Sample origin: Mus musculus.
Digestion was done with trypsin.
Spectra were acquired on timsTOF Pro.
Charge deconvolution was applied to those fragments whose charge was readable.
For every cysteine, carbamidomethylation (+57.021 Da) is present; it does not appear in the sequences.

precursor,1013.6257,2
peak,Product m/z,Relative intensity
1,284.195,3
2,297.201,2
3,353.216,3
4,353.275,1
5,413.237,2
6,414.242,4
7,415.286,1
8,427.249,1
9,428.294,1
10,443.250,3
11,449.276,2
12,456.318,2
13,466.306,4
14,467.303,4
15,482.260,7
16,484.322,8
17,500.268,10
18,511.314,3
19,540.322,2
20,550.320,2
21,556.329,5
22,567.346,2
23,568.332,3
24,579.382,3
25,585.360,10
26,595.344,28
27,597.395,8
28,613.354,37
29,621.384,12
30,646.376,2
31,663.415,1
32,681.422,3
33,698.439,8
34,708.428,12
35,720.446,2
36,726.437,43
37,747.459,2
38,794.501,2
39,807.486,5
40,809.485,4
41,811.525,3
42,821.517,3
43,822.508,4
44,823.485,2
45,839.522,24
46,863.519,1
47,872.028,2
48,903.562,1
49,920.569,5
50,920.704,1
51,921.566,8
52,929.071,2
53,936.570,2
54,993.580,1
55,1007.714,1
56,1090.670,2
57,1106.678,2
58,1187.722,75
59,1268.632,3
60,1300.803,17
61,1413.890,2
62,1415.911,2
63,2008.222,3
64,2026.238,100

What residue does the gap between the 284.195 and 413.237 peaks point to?
Observed 129.042, residue mass 129.043, matched to glutamate (E).

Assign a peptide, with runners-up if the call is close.
GIIESLILPGIISVHPIVR [very strong]

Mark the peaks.
484.32 [y4], 621.38 [y5], 720.45 [y6], 807.49 [y7], 920.57 [y8], 1090.67 [y10], 1187.72 [y11], 1300.80 [y12], 1413.89 [y13], 872.03 [y16²⁺], 284.20 [b3], 413.24 [b4], 500.27 [b5], 613.35 [b6], 726.44 [b7], 839.52 [b8], 936.57 [b9], 1106.68 [b11], 585.36 [y11-H2O²⁺], 698.44 [y13-H2O²⁺], 863.52 [y16-NH3²⁺], 482.26 [b5-H2O], 595.34 [b6-H2O], 708.43 [b7-H2O], 821.52 [b8-H2O], 811.53 [a8], 2026.24 [prec], 443.25 [internal IIES], 567.35 [internal PGIISV]

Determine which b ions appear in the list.
b3, b4, b5, b6, b7, b8, b9 and b11.

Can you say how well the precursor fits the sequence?
Theoretical m/z = 1013.6248, thus error = +0.9 ppm.